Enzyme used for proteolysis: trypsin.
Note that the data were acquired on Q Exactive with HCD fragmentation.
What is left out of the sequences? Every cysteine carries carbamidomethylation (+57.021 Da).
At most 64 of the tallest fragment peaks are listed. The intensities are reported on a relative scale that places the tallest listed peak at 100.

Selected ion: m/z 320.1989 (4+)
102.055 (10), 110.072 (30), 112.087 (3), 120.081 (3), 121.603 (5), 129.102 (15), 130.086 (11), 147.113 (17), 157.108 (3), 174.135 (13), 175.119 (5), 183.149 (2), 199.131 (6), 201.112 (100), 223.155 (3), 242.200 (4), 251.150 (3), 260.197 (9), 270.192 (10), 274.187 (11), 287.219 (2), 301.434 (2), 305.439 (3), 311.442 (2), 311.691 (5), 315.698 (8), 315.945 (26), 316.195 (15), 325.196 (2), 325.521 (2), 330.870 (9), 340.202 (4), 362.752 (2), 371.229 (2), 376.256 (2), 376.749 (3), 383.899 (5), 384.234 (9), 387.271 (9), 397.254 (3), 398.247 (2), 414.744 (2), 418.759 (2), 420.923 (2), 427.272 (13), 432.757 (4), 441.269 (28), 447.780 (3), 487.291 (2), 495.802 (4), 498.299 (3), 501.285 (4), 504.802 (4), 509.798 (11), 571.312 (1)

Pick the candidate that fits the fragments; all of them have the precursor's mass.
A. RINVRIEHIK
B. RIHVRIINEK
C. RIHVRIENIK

Pick A, RINVRIEHIK. b and y ions matched to peaks: 13 for A, 3 for B and 6 for C.

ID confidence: 0.90
Assigned peaks: 102.055 E immonium | 110.072 H immonium | 112.087 R-NH3 immonium | 129.102 y1-H2O | 130.086 y1-NH3 | 147.113 y1 | 199.131 y3(2+) | 223.155 internal-HI-CO | 242.200 a2 | 251.150 internal-HI | 260.197 y2 | 270.192 b2 | 311.691 b5-NH3(2+) | 315.698 precursor-H2O(4+) | 315.945 precursor-NH3(4+) | 316.195 precursor-NH3(4+) iso1 | 340.202 b8(3+) | 376.749 b6(2+) | 384.234 b3 | 397.254 y3 | 398.247 y6(2+) | 432.757 b7-NH3(2+) | 441.269 b7(2+) | 447.780 y7(2+) | 501.285 b8-NH3(2+) | 504.802 y8(2+) | 509.798 b8(2+)